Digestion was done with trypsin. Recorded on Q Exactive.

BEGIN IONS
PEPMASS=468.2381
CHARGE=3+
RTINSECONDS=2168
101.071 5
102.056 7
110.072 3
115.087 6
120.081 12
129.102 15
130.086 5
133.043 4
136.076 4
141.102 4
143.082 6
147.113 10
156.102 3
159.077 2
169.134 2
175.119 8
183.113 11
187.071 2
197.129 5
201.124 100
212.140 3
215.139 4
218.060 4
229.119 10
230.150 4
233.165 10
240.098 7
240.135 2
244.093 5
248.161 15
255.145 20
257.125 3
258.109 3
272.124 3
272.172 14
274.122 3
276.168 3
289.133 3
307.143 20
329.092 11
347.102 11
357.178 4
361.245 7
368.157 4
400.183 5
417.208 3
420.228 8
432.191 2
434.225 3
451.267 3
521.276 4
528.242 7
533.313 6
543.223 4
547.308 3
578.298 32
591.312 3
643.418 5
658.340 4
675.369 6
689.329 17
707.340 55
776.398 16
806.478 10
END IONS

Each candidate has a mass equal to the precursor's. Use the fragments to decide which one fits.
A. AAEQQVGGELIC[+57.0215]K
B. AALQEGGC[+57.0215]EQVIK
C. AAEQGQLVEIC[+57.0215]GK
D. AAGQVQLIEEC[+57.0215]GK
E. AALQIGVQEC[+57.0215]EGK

Candidate A, AAEQQVGGELIC[+57.0215]K. Counting the matched b and y ions gives 9 for A, 4 for B, 4 for C, 2 for D and 2 for E.

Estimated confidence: 0.99
What each peak is:
307.14  y2
776.40  y7
129.10  y1-H2O
147.11  y1
420.23  y3
528.24  b5
102.06  imm(E)
533.31  y4
115.09  a2
143.08  b2
130.09  y1-NH3
101.07  imm(Q)
400.18  b4
133.04  imm(C(cam))
289.13  y2-H2O
272.12  b3